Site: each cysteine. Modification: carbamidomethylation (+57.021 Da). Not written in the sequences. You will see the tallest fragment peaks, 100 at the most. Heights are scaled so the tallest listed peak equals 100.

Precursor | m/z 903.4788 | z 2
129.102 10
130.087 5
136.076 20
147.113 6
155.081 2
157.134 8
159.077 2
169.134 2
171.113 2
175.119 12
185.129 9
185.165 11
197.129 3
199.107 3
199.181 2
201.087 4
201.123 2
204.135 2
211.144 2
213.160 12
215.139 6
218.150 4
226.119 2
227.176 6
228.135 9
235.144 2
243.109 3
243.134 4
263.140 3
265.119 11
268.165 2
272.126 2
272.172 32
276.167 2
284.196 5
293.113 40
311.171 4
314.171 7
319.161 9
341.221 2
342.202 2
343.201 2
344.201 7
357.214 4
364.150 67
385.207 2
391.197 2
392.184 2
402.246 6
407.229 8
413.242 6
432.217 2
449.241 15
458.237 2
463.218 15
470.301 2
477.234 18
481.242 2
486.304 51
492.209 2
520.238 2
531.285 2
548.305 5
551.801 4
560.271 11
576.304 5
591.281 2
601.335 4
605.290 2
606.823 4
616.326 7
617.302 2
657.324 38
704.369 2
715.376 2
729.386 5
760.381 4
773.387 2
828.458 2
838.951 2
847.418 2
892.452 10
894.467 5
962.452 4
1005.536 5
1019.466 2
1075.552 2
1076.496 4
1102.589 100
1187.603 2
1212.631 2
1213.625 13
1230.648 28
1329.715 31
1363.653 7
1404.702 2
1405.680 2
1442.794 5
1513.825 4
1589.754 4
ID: YEAIVQPLYQDPITR - 99%
Mods: none
Formula: C83H128N20O25
Mass error: +3.9 ppm
Backbone bonds with an ion: 12 of 14
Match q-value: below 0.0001
Protein: Organic solvent tolerance protein (MXAN_2708, Q1D8U8)
Residues: 810-824
Species: Myxococcus xanthus
Neutral mass: 1804.943 Da
Peak assignments: 136.08: imm(Y); 157.13: AI-CO internal; 175.12: y(1); 185.13: AI internal; 185.17: IV-CO internal; 197.13: IT-H2O internal; 201.09: EA internal; 211.14: PL internal; 213.16: IV internal; 215.14: IT internal; 226.12: QP internal; 228.14: VQ internal; 265.12: a(2); 276.17: y(2); 284.20: AIV internal; 293.11: b(2); 314.17: EAI internal; 341.22: IVQ internal; 364.15: b(3); 413.24: EAIV internal; 449.24: a(4); 477.23: b(4); 486.30: y(4); 520.24: LYQD internal; 548.31: a(5); 551.80: y(9)++; 576.30: b(5); 601.34: y(5); 606.82: y(10)-H2O++; 729.39: y(6); 892.45: y(7); 894.47: parent-H2O++; 1005.54: y(8); 1102.59: y(9); 1187.60: b(10)-H2O; 1212.63: y(10)-H2O; 1213.63: y(10)-NH3; 1230.65: y(10); 1329.72: y(11); 1442.79: y(12); 1513.83: y(13)

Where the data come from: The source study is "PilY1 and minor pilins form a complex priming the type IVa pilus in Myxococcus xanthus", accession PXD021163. The sample material stems from Myxococcus xanthus DK 1622. Recorded for this sample: strain: DK1622 derivative. The digest was prepared with trypsin. What were the spectra measured on? Q Exactive.